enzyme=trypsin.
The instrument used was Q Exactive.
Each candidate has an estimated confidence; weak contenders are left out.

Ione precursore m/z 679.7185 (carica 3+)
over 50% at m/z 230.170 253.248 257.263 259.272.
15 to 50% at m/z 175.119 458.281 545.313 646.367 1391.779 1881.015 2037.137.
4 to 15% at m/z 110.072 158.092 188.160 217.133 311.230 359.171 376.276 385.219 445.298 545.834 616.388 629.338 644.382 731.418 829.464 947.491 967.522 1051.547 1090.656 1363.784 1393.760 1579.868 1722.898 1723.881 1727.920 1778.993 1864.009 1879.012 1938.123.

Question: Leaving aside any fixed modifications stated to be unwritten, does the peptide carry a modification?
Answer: Yes, the peptide carries a TMT 6/10/11-plex tag on the N-terminus, succinylation on K1 and a TMT 6/10/11-plex tag on K8.

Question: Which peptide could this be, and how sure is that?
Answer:
1) [TMT6plex]-K[Succinyl]SVSSESK[TMT6plex]PFNLR, probability 90%

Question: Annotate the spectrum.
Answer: 158.092 [y(1)-NH3], 175.119 [y(1)], 230.170 [tag ion], 359.171 [internal PFN], 385.219 [y(3)-NH3], 458.281 [b(1)], 545.313 [b(2)], 545.834 [y(7)^2], 616.388 [a(3)], 629.338 [y(5)-NH3], 644.382 [b(3)], 646.367 [y(5)], 731.418 [b(4)], 947.491 [b(6)], 1090.656 [y(7)], 1363.784 [a(8)], 1391.779 [b(8)], 1393.760 [y(10)], 1579.868 [y(12)], 2037.137 [precursor]